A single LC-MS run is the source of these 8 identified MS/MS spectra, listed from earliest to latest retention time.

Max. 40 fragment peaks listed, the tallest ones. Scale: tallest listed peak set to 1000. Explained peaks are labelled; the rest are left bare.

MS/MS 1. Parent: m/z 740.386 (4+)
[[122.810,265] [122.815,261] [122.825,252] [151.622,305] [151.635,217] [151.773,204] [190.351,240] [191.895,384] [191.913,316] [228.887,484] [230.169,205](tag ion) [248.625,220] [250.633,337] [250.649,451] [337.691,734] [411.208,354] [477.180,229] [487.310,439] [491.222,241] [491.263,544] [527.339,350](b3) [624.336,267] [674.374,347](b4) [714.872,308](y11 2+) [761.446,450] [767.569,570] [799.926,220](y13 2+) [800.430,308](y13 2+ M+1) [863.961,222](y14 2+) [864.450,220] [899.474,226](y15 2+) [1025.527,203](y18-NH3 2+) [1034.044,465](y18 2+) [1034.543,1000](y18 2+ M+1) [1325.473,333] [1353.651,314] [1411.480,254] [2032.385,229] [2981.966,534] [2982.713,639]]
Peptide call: (tmt)-TPVM(ox)M(ox)APTAAQGLAHSQGEK(tmt)DTAR (0.90)
Formula: C118[13C]8H210N34[15N]2O41S2
Bond coverage: 7 of 23
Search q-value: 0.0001

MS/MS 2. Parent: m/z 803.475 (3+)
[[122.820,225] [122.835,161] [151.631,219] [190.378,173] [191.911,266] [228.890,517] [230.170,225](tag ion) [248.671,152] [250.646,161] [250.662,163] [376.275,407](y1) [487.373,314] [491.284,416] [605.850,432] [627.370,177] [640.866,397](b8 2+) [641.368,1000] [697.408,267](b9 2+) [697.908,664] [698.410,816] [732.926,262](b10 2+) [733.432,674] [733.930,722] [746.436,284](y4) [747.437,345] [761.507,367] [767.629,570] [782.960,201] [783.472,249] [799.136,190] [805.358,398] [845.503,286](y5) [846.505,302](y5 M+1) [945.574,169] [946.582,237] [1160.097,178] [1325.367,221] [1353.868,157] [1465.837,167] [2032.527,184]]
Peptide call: (tmt)-K(tmt)PSYSSTALAVVNQQK(tmt) (0.90)
Formula: C99[13C]12H185N24[15N]3O31
Bond coverage: 6 of 15
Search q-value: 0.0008

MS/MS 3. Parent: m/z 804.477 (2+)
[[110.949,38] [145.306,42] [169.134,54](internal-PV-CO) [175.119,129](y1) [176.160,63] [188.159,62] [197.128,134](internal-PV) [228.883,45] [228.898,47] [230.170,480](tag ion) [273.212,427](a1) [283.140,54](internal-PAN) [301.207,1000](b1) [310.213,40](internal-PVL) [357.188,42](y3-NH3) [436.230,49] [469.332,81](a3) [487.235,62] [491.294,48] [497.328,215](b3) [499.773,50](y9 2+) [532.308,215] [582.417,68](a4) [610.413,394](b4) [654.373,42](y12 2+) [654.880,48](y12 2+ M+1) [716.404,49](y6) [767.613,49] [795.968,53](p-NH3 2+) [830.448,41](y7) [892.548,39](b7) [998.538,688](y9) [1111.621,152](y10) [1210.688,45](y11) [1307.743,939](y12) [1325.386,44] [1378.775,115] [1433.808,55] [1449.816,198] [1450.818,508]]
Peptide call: (tmt)-APVLPANLTQAQR (0.99)
Formula: C68[13C]4H123N20[15N]O20
Bond coverage: 7 of 12
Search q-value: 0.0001

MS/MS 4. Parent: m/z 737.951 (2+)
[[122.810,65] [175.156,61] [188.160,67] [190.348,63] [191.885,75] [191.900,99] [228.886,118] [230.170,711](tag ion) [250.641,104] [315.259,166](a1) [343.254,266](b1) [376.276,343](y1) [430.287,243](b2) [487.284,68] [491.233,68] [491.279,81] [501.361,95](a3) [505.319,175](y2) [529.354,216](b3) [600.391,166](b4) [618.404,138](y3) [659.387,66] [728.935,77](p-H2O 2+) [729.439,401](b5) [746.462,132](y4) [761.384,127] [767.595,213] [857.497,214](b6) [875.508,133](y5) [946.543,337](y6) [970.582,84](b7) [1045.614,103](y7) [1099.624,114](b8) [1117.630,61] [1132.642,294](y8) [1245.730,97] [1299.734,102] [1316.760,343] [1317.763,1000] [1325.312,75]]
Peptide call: (tmt)-LSVAEQLEK(tmt) (0.99)
Formula: C60[13C]8H117N13[15N]2O20
Bond coverage: 8 of 8
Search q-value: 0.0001

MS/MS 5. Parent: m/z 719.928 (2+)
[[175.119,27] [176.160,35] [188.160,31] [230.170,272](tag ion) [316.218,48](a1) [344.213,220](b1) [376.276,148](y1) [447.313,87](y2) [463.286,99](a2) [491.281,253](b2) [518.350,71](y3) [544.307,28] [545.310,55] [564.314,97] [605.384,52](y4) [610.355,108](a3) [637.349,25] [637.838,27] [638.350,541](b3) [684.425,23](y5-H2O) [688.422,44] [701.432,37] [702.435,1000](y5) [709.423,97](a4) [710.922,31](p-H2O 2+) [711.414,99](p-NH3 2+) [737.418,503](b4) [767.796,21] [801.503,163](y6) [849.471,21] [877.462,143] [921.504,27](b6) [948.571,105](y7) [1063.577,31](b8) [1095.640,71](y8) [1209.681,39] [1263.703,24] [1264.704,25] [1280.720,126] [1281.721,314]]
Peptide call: (tmt)-NFFVPSAAK(tmt) (0.99)
Formula: C63[13C]8H109N13[15N]2O16
Bond coverage: 8 of 8
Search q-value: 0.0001

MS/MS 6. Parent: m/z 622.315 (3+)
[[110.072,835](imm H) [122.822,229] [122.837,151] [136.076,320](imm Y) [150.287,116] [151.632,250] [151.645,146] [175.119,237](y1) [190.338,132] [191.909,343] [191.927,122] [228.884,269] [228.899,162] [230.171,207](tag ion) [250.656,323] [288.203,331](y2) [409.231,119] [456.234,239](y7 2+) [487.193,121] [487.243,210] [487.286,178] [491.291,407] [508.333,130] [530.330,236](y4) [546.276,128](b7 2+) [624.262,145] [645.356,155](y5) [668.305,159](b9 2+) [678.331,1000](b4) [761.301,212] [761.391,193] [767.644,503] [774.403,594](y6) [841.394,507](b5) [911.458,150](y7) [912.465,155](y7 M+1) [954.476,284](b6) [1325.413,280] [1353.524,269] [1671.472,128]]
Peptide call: (tmt)-DFADYLHEDIEIR (0.99)
Formula: C81[13C]4H126N19[15N]O27
Bond coverage: 8 of 12
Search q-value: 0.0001

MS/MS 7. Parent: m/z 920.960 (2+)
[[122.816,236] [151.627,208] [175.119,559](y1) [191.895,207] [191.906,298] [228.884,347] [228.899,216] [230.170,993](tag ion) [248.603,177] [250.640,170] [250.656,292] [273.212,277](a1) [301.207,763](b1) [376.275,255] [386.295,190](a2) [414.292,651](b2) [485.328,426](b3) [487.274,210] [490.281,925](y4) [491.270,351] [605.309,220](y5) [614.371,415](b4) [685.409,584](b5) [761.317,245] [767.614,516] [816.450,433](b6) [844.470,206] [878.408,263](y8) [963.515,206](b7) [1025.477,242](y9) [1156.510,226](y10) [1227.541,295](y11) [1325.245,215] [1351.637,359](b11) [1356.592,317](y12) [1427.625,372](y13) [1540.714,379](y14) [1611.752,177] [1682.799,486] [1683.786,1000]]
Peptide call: (tmt)-ALAEAMFGSEDAMIR (0.99)
Formula: C76[13C]4H130N19[15N]O25S2
Bond coverage: 10 of 14
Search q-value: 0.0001

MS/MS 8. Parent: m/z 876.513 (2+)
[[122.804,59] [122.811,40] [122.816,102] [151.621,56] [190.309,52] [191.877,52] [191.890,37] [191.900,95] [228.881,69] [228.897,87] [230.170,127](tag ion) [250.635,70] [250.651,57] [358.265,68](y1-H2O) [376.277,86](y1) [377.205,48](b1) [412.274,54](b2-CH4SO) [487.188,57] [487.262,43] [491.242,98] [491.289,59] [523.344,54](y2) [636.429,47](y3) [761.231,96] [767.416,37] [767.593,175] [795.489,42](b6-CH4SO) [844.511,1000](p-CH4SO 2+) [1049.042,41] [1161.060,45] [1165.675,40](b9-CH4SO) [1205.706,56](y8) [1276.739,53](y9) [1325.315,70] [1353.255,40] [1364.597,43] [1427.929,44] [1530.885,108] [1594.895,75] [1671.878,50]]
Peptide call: (tmt)-M(ox)VAQALQELFK(tmt) (0.90)
Formula: C74[13C]8H136N16[15N]2O21S
Bond coverage: 6 of 10
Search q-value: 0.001

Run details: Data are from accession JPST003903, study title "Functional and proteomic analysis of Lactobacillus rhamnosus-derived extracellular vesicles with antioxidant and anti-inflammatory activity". Sample from Lacticaseibacillus rhamnosus. Experimental condition: strain: BS-Pro-8 (KCTC 15876BP); material: bacterial vesicles (extracellular vesicles and cell-derived vesicles, pooled); method: TMT 6-plex, nano-LC C18, Orbitrap Exploris 480; tmt channels: extracellular vesicles and cell-derived vesicles. Protease for the digest: trypsin. Fragmentation used: HCD.